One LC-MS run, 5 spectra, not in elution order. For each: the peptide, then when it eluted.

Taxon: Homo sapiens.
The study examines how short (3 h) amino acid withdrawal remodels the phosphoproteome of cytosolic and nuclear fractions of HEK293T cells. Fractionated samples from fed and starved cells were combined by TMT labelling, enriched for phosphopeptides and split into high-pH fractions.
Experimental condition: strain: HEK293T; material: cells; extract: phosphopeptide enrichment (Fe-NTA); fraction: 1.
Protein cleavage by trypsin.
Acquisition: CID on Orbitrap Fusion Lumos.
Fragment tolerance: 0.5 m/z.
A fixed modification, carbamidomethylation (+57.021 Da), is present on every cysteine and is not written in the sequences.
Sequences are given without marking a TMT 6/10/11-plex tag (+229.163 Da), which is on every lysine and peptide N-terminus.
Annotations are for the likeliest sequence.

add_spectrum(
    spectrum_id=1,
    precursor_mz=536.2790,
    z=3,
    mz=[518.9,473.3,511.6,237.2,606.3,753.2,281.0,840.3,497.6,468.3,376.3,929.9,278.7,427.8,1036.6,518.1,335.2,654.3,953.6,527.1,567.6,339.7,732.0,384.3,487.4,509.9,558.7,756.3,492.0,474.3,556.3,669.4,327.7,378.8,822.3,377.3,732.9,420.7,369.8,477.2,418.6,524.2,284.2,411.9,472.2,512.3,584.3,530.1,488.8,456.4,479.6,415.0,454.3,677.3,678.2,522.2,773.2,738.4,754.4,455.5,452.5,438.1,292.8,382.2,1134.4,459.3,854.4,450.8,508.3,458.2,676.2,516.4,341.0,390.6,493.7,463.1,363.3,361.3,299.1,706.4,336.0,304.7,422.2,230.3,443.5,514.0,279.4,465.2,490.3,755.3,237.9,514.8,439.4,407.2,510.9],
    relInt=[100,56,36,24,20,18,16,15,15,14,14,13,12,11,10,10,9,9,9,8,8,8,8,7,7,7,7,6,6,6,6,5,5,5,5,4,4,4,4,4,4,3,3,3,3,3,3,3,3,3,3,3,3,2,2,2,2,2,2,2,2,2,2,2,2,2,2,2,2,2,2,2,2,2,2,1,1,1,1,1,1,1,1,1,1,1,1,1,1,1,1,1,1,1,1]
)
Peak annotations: y1 +K = 376.3, y2 +P = 473.3, y2++ = 237.2, y3 +T[Phospho] = 654.3, y4++ +L = 384.3, y5++ +S = 427.8, b3 +DNF = 606.3, b4 +F = 753.2, b5 +S = 840.3, b5++ = 420.7, b6 +L = 953.6, b6++ = 477.2, y3-H3PO4 = 556.3, y3-H3PO4++ = 278.7, y4-H3PO4 = 669.4, y4-H3PO4++ = 335.2, y5-H3PO4++ = 378.8, y6-H3PO4++ = 452.5, b6-H2O++ = 468.3, b7-H3PO4 = 1036.6, b7-H3PO4++ = 518.9, y2 isotope = 474.3, b4 isotope = 754.4
Top candidate: DNFFSLT[Phospho]PK, probability 99%
Recorded at 97.8 min

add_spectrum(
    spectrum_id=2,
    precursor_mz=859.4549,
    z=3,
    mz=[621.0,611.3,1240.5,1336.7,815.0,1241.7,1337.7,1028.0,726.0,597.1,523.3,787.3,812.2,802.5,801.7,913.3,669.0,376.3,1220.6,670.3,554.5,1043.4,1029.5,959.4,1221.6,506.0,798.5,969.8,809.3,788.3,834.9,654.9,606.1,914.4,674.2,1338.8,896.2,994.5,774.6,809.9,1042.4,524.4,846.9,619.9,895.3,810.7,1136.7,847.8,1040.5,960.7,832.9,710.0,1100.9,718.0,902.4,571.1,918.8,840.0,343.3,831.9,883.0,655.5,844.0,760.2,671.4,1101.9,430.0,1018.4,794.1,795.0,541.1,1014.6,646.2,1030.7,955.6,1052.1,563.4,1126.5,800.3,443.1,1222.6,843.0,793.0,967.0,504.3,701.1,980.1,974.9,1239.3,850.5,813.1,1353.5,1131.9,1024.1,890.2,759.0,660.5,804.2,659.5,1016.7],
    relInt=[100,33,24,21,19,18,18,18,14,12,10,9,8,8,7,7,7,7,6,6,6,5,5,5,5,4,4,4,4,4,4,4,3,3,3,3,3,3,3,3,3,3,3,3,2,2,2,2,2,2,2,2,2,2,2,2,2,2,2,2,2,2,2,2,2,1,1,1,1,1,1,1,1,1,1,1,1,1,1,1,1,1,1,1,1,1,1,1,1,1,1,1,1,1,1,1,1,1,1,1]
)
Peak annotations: y1 +K = 376.3, y2 +F = 523.3, y3 +F = 670.3, y4 +Q = 798.5, y5 +D = 913.3, y6 +E = 1042.4, y8 +PT = 1240.5, y8++ = 621.0, y10++ +PI = 726.0, y11++ +S[Phospho] = 809.3, b4 = 674.2, b5 +L = 787.3, b7 +AT = 959.4, b10 +S[Phospho]PI = 1336.7, b17++ = 1100.9, b10-H3PO4++ = 619.9, y2 isotope = 524.4, y3 isotope = 671.4, b5 isotope = 788.3, y5 isotope = 914.4, b10 isotope = 1337.7
Top candidate: LPAYLATS[Phospho]PIPTEDQFFK, probability 98%
Recorded at 112.9 min

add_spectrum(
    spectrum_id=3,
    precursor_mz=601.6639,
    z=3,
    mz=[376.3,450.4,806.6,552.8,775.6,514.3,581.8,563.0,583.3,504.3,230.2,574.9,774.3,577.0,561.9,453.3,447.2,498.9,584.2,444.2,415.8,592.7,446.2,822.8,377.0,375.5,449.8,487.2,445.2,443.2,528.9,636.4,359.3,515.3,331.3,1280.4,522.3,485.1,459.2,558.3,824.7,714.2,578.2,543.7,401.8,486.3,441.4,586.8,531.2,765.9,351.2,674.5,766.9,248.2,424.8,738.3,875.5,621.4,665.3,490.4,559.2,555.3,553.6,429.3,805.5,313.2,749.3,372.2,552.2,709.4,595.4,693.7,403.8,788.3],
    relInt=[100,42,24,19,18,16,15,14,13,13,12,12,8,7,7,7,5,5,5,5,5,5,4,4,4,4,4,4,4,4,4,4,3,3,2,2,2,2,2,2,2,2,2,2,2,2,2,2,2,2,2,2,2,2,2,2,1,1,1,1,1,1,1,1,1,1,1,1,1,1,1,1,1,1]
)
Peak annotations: y1 +K = 376.3, y4 +PFW = 806.6, y5++ +S[Phospho] = 487.2, b3++ +KNE = 415.8, y1-NH3 = 359.3, b4-H3PO4++ = 450.4, b5-H3PO4++ = 498.9
Top candidate: KNES[Phospho]PFWK, probability 99%
Recorded at 71.5 min

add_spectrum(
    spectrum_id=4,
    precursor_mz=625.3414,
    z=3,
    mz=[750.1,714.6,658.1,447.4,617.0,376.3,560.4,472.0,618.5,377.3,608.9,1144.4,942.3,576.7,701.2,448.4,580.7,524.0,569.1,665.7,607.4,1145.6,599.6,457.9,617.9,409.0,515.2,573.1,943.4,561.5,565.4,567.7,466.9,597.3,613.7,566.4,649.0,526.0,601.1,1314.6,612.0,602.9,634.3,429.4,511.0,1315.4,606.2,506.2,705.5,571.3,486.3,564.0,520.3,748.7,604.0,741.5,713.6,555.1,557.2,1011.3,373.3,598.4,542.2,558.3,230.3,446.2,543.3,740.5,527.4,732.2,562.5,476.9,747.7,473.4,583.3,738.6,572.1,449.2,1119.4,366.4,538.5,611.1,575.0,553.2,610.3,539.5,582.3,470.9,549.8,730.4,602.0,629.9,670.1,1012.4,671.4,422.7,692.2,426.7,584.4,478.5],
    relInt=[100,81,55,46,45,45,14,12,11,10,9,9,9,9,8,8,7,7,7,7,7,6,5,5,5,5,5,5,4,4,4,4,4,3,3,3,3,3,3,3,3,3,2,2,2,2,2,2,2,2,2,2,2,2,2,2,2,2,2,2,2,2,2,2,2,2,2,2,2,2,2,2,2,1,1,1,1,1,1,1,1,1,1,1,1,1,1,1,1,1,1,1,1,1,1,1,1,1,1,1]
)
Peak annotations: y1 +K = 376.3, y2 +A = 447.4, y3 +L = 560.4, b3 +STF = 565.4, b6 +S[Phospho]PI = 942.3, b6++ = 472.0, b8 +SD = 1144.4, b10 +IG = 1314.6, b10++ = 658.1, b11++ +L = 714.6, b12++ +A = 750.1, y2-H2O = 429.4, y5-NH3 = 713.6, b4-H3PO4 = 634.3, b10-H3PO4++ = 608.9, b11-H2O++ = 705.5, b12-H3PO4++ = 701.2, y1 isotope = 377.3, y2 isotope = 448.4, y3 isotope = 561.5, b6 isotope = 943.4, b8 isotope = 1145.6, b10 isotope = 1315.4
Top candidate: STFS[Phospho]PISDIGLAK, probability 95%
Recorded at 105.2 min

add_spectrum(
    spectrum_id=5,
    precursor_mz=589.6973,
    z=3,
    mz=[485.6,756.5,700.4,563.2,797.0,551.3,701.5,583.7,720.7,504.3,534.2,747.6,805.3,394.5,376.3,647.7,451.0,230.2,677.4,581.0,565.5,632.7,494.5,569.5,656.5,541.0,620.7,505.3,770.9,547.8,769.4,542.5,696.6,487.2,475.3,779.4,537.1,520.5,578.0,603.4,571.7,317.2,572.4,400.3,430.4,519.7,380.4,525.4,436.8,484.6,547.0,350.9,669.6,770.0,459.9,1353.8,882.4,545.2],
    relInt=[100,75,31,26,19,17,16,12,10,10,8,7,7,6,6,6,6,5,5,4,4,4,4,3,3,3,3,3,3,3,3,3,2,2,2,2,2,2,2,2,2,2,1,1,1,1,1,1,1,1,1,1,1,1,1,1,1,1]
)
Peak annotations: y1 +K = 376.3, y2 +Q = 504.3, y4 +PV = 700.4, b3++ +SLK = 394.5, b4++ +L = 451.0, b7++ +S[Phospho]PV = 632.7, b8++ +Q = 696.6, y7-H3PO4++ = 620.7, b5-H3PO4++ = 485.6, b8-H3PO4++ = 647.7, y2 isotope = 505.3, y4 isotope = 701.5
Top candidate: SLKLS[Phospho]PVQK, probability 99%
Recorded at 73.5 min